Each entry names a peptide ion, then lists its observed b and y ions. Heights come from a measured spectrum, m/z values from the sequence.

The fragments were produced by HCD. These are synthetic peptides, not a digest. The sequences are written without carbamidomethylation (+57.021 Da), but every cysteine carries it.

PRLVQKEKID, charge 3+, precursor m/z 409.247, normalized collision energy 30
134.045|999 y1
184.126|110 b3++
233.660|100 b4++
247.129|220 y2
254.161|350 b2
367.245|340 b3
375.224|130 y3
426.259|150 b7++
466.314|779 b4
490.306|300 b8++
504.266|260 y4
546.848|350 b9++
594.372|430 b5
632.361|460 y5
722.467|150 b6
851.510|110 b7

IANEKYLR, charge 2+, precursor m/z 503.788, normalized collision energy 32
175.119|130 y1
185.128|230 b2
288.203|70 y2
290.184|20 y4++
299.171|70 b3
354.706|30 y5++
411.727|460 y6++
428.214|30 b4
447.246|999 y7++
451.266|300 y3
579.361|360 y4
708.404|260 y5
719.372|30 b6
822.447|579 y6
893.484|340 y7

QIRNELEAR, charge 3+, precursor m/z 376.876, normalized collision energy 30
175.119|320 y1
244.645|10 y4++
246.156|759 y2
375.199|999 y3
398.251|30 b3
444.238|240 y7++
488.283|220 y4
500.780|200 y8++
512.294|20 b4
617.325|40 y5
641.337|100 b5
731.368|50 y6

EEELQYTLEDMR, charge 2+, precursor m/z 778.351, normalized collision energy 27
175.119|70 y1
259.092|170 b2
306.159|320 y2
388.135|270 b3
421.186|120 y3
501.219|70 b4
528.245|30 y8++
550.229|150 y4
629.278|60 b5
663.313|230 y5
764.361|639 y6
792.341|40 b6
927.424|999 y7
1055.483|659 y8
1168.567|340 y9
1297.609|200 y10

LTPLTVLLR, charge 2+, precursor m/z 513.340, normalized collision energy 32
175.119|60 y1
215.139|210 b2
288.203|40 y2
312.192|80 b3
401.287|100 y3
406.274|999 y7++
456.797|40 y8++
500.355|160 y4
601.403|919 y5
714.487|290 y6
811.540|799 y7
912.588|20 y8

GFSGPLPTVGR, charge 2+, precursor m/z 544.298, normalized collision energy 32
175.119|20 y1
205.097|200 b2
232.140|50 y2
265.158|80 y5++
292.129|50 b3
331.209|20 y3
349.151|20 b4
370.227|120 y7++
398.737|40 y8++
432.257|40 y4
442.253|20 y9++
529.309|999 y5
559.287|10 b6
642.393|80 y6
739.446|400 y7
796.468|250 y8
883.500|320 y9

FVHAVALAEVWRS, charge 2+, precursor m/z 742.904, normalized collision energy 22
384.203|333 b3
455.240|222 b4
554.309|333 b5
619.836|999 y11++
625.346|222 b6
676.341|111 y5
690.383|555 b12++
738.430|111 b7
747.378|222 y6
860.462|222 y7
931.500|333 y8
1030.568|333 y9
1101.605|222 y10

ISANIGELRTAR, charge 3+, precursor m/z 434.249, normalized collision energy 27
175.119|20 y1
201.123|50 b2
308.698|30 y5++
401.730|70 y7++
458.272|40 y8++
515.294|120 y9++
550.812|490 y10++
594.328|999 y11++

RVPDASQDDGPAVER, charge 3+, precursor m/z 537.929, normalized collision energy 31
175.119|120 y1
234.632|20 b4++
256.177|270 b2
270.150|60 b5++
286.164|470 y5++
304.162|260 y2
313.666|130 b6++
314.674|140 y6++
403.230|270 y3
435.209|40 b8++
468.257|599 b4
474.267|270 y4
493.731|20 y9++
521.233|40 b10++
539.294|999 b5
569.760|30 b11++
571.320|579 y5
626.326|490 b6
628.341|789 y6
743.368|430 y7
754.384|140 b7
858.395|549 y8
869.411|80 b8
984.438|90 b9
986.454|70 y9
1041.460|120 b10